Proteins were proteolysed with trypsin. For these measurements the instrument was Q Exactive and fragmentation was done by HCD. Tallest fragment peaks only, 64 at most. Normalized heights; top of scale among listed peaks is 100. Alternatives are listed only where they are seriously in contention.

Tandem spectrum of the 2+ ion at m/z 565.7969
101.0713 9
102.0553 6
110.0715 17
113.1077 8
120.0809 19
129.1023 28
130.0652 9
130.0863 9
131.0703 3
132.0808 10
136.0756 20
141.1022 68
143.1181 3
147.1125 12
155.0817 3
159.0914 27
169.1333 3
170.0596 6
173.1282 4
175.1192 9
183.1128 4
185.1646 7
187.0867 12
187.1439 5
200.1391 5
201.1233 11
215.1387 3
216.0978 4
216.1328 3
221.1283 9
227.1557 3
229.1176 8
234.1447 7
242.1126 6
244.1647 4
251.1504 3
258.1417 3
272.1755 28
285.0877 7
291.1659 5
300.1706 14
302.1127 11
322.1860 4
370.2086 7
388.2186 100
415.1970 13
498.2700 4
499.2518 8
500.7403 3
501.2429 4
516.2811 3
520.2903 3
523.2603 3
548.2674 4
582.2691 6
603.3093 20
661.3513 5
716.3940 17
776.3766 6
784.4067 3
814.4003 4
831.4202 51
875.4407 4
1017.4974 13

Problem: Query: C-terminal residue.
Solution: K, lysine.

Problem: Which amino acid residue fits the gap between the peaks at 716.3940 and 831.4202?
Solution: Spacing 115.0262 -> aspartate (D), residue mass 115.0269.

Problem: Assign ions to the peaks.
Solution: {"147.1125": "y1 +K", "234.1447": "y2 +S", "291.1659": "y3 +G", "388.2186": "y4 +P", "516.2811": "y5 +Q", "603.3093": "y6 +S", "716.3940": "y7 +I", "831.4202": "y8 +D", "1017.4974": "y9 +W", "300.1706": "b2 +IW", "415.1970": "b3 +D", "129.1023": "y1-H2O", "130.0863": "y1-NH3", "216.1328": "y2-H2O", "370.2086": "y4-H2O", "498.2700": "y5-H2O", "499.2518": "y5-NH3", "814.4003": "y8-NH3", "500.7403": "y9-NH3++", "272.1755": "a2", "155.0817": "int(PG)", "173.1282": "int(IS-CO)", "183.1128": "int(IS-H2O)", "201.1233": "int(IS)", "216.0978": "int(SQ)", "229.1176": "int(DI)", "242.1126": "int(PGS)", "302.1127": "int(WD)", "101.0713": "Imm-Q", "159.0914": "Imm-W", "501.2429": "y9-NH3++ isotope"}

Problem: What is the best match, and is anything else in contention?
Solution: IWDISQPGSK
Confidence: 99%